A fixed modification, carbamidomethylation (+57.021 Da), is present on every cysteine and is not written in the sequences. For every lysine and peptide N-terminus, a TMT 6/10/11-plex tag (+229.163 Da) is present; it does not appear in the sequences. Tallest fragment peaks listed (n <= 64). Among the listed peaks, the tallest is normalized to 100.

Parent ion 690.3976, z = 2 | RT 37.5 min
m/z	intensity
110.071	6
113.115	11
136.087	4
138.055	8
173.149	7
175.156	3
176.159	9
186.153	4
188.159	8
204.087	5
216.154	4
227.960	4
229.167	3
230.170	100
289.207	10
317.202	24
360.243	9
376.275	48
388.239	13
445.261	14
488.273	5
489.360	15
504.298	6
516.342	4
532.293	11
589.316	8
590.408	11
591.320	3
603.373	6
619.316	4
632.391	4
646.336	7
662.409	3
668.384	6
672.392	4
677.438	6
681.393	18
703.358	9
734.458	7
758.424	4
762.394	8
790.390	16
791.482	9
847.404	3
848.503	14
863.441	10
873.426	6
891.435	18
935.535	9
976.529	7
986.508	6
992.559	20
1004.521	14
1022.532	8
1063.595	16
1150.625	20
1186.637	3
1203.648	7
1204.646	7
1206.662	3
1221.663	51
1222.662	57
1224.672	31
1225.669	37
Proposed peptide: SAGSGGGSTLK
Confidence: 99%
Elemental formula: C52[13C]8H104N14[15N]2O20; Calculated mass: 1378.7822 Da; Error: -1.1 ppm; Matched intensity: 58%; Bond coverage: 10 of 10; Organism: Drosophila melanogaster; Order taken from the database: none
Fragment ions:
110.071	6	?
113.115	11	?
136.087	4	?
138.055	8	?
173.149	7	?
175.156	3	?
176.159	9	?
186.153	4	?
188.159	8	?
204.087	5	?
216.154	4	?
227.960	4	?
229.167	3	?
230.170	100	intact tag
289.207	10	a(1)
317.202	24	b(1)
360.243	9	a(2)
376.275	48	y(1)
388.239	13	b(2)
445.261	14	b(3)
488.273	5	y(9)-NH3 2+
489.360	15	y(2)
504.298	6	a(4)
516.342	4	?
532.293	11	b(4)
589.316	8	b(5)
590.408	11	y(3)
591.320	3	?
603.373	6	?
619.316	4	?
632.391	4	?
646.336	7	b(6)
662.409	3	?
668.384	6	?
672.392	4	?
677.438	6	y(4)
681.393	18	p-H2O 2+
703.358	9	b(7)
734.458	7	y(5)
758.424	4	?
762.394	8	a(8)
790.390	16	b(8)
791.482	9	y(6)
847.404	3	?
848.503	14	y(7)
863.441	10	a(9)
873.426	6	b(9)-H2O
891.435	18	b(9)
935.535	9	y(8)
976.529	7	a(10)
986.508	6	b(10)-H2O
992.559	20	y(9)
1004.521	14	b(10)
1022.532	8	?
1063.595	16	y(10)
1150.625	20	?
1186.637	3	?
1203.648	7	?
1204.646	7	?
1206.662	3	?
1221.663	51	?
1222.662	57	?
1224.672	31	?
1225.669	37	?

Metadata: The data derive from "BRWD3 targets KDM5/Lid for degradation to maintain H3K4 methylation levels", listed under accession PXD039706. In terms of species, the sample is from Drosophila melanogaster. Experimental condition: material: embryos; time: 18-24 h after egg laying; extract: anti-HA immunoprecipitation; mixed conditions: BRWD3-HA IP and Oregon-R control IP, 3 replicates each. Digestion of the proteins employed trypsin. Run on Orbitrap Fusion, fragmented with HCD.